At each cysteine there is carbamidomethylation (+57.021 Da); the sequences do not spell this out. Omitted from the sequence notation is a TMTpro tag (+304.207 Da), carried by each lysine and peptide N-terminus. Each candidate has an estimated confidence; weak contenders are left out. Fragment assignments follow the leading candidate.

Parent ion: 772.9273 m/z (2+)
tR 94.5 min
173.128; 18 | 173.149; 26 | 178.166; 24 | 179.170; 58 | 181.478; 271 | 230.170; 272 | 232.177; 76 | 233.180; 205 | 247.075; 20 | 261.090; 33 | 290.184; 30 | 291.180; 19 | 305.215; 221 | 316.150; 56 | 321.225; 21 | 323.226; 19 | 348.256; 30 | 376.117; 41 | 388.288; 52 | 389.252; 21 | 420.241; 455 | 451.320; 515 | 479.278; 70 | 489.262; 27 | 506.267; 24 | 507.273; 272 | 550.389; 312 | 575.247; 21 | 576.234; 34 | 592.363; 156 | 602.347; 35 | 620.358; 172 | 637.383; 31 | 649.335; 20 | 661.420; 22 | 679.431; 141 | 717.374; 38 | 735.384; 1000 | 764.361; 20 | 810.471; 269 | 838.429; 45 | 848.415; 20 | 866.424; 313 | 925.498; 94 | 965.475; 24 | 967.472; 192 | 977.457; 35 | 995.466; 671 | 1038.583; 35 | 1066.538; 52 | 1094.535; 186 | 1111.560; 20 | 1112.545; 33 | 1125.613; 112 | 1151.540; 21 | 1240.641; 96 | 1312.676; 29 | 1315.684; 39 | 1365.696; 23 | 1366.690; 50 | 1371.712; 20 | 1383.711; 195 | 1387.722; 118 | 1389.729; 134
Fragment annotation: b4 at 735.384, b6 at 995.466, y1 at 451.320, b1 at 420.241, b5 at 866.424, y2 at 550.389, b2 at 507.273, y4 at 810.471, tag ion at 305.215, a6 at 967.472, b7 at 1094.535, b3 at 620.358, a3 at 592.363, y3 at 679.431, y7 at 1125.613, y5 at 925.498, a2 at 479.278, internal-SLD at 316.150, a7 at 1066.538, a5 at 838.429, internal-DME at 376.117, b4-H2O at 717.374, b6-H2O at 977.457, b3-H2O at 602.347, y6 at 1038.583, internal-ME at 261.090, b2-H2O at 489.262, y3-H2O at 661.420, internal-DM at 247.075, b5-H2O at 848.415
Rank 1: DSLDMEVK
Estimated confidence: very strong, 99%
Chemical formula: C54[13C]14H115N11[15N]4O22S
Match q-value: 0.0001
Residues the ladder does not order: none

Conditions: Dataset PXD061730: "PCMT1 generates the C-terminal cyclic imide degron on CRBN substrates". The study covers Homo sapiens and Mus musculus. Recorded for this sample: run type: fraction series; material: hippocampus; tmt channels: wild type and Crbn knockout mice (4 each); fraction: 14. The digest was prepared with trypsin. Instrument = Orbitrap Eclipse; fragmentation = HCD.